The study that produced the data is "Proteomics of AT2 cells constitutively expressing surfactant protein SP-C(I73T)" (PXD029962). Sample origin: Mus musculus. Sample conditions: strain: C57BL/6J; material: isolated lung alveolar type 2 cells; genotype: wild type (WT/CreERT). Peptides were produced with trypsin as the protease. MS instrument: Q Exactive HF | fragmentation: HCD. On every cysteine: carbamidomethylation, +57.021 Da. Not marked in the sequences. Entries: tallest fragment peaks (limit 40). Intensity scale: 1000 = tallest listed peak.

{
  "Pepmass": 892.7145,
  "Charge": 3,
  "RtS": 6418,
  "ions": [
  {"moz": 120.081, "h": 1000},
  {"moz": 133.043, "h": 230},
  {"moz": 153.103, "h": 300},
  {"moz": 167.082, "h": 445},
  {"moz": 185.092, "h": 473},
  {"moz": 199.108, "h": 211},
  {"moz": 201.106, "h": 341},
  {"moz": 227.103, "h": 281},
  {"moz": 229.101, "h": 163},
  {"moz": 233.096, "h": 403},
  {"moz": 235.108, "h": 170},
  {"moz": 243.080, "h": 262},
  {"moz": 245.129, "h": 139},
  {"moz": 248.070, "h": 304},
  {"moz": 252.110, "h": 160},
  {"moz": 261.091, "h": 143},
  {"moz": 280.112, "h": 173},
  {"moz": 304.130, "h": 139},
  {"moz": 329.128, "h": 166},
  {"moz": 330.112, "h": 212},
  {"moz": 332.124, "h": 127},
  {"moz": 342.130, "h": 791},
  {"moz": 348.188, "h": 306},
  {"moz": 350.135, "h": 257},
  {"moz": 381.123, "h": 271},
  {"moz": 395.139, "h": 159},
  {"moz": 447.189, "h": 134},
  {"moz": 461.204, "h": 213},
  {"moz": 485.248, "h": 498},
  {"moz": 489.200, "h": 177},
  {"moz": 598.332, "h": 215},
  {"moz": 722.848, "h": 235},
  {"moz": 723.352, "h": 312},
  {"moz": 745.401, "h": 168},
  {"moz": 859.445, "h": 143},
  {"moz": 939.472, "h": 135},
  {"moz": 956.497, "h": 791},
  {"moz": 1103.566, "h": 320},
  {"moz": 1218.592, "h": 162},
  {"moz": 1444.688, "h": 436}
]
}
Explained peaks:
- 120.081: imm F
- 133.043: imm C(cam)
- 199.108: int PE-CO
- 201.106: int PM-CO
- 227.103: int PE
- 229.101: int PM
- 233.096: a_2+
- 235.108: int FS
- 243.080: b_2-H2O+
- 245.129: int FP
- 248.070: int SC
- 252.110: int HN
- 261.091: b_2+
- 330.112: b_3-H2O+
- 332.124: int FSD-H2O
- 342.130: int PED
- 348.188: y_3+
- 350.135: int FSD
- 395.139: int SCF
- 447.189: int SDFP
- 485.248: y_4+
- 489.200: int PEDF
- 598.332: y_5+
- 722.848: y_12++
- 723.352: y_12++ isotope
- 745.401: y_6+
- 859.445: y_7+
- 939.472: y_8-NH3+
- 956.497: y_8+
- 1103.566: y_9+
- 1218.592: y_10+
- 1444.688: y_12+
Best hit: EMSCFSDFPMPEDFPNFLHNSK (confidence 90%)
Precursor mass error: +3.2 ppm; Bond coverage: 10 of 21; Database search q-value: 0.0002; From protein: Dimethylaniline monooxygenase [N-oxide-forming] 2 (Fmo2, Q8K2I3); Protein's organism: Mus musculus; Neutral mass: 2675.122 Da; Order not fixed by the main ion series: E1-M2, S3-M10, P11-E12, N20-K22